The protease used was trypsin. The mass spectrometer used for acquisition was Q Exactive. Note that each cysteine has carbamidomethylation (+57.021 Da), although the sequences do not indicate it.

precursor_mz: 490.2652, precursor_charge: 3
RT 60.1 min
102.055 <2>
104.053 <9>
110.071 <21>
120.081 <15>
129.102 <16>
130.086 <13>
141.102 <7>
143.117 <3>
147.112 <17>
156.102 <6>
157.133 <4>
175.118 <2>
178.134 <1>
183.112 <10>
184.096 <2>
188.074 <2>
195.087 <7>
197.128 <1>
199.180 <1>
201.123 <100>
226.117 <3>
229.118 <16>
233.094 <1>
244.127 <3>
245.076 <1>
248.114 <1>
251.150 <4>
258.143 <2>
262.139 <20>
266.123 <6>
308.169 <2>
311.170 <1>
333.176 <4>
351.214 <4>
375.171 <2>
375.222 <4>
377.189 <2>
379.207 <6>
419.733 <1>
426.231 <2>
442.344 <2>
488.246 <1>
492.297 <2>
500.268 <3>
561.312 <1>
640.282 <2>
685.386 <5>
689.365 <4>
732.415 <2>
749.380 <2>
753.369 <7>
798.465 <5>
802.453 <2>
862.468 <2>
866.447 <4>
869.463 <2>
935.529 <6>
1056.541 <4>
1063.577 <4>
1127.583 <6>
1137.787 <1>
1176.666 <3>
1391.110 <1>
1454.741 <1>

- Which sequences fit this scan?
  1) DLLAGHLM[Oxidation]NLIDK (secure, 99%)

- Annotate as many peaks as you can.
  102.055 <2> ?
104.053 <9> M immonium
110.071 <21> H immonium
120.081 <15> ?
129.102 <16> y1-H2O+
130.086 <13> y1-NH3+
141.102 <7> ?
143.117 <3> ?
147.112 <17> y1+
156.102 <6> ?
157.133 <4> ?
175.118 <2> ?
178.134 <1> ?
183.112 <10> ?
184.096 <2> ?
188.074 <2> ?
195.087 <7> int GH
197.128 <1> ?
199.180 <1> ?
201.123 <100> a2+
226.117 <3> ?
229.118 <16> b2+
233.094 <1> ?
244.127 <3> y2-H2O+
245.076 <1> ?
248.114 <1> ?
251.150 <4> int HL
258.143 <2> ?
262.139 <20> y2+
266.123 <6> int AGH
308.169 <2> int GHL
311.170 <1> ?
333.176 <4> ?
351.214 <4> ?
375.171 <2> int LM[Oxidation]N
375.222 <4> y3+
377.189 <2> ?
379.207 <6> int LAGH
419.733 <1> ?
426.231 <2> ?
442.344 <2> ?
488.246 <1> ?
492.297 <2> ?
500.268 <3> y8++
561.312 <1> ?
640.282 <2> ?
685.386 <5> y6-CH4SO+
689.365 <4> ?
732.415 <2> ?
749.380 <2> y6+
753.369 <7> ?
798.465 <5> y7-CH4SO+
802.453 <2> ?
862.468 <2> y7+
866.447 <4> ?
869.463 <2> ?
935.529 <6> y8-CH4SO+
1056.541 <4> y9+
1063.577 <4> ?
1127.583 <6> y10+
1137.787 <1> ?
1176.666 <3> y11-CH4SO+
1391.110 <1> ?
1454.741 <1> ?